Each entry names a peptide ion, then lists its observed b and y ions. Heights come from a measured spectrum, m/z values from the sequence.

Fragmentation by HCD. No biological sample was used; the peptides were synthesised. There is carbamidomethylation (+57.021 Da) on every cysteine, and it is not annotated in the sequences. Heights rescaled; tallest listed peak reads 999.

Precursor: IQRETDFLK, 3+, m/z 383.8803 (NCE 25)
147.113 120 y1
199.629 5 b3^2
204.136 2 y3^2
242.150 14 b2
260.197 36 y2
264.150 7 b4^2
314.674 5 b5^2
372.188 16 b6^2
398.251 4 b3
407.265 94 y3
445.722 3 b7^2
454.745 144 y7^2
502.264 3 b8^2
518.775 999 y8^2
522.292 32 y4
527.294 8 b4
623.340 15 y5
628.341 3 b5
743.368 35 b6
752.383 7 y6
890.437 125 b7

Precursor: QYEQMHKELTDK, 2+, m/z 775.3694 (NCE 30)
147.113 728 y1
262.140 999 y2
363.187 963 y3
421.172 205 b3
476.271 576 y4
605.314 313 y5
629.808 188 y10^2
711.340 294 y11^2
733.409 667 y6
870.468 844 y7

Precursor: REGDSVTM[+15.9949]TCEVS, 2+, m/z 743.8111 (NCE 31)
205.118 312 y2
446.695 120 b8^2
458.199 213 b4
497.219 504 b9^2
577.234 155 b10^2
641.756 549 b11^2
644.300 999 b6
745.348 529 b7
892.383 763 b8
993.431 725 b9
1153.461 280 b10
1282.504 905 b11

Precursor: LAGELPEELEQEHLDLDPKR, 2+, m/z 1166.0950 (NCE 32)
175.119 197 y1
185.128 59 b2
242.150 81 b3
371.193 342 b4
400.267 999 y3
628.378 142 y5
743.405 127 y6
811.413 71 y13^2
856.489 69 y7
924.460 402 y15^2
981.002 88 y16^2
993.548 147 y8
1122.590 92 y9
1250.649 61 y10
1379.691 108 y11
1492.775 79 y12
1847.913 295 y15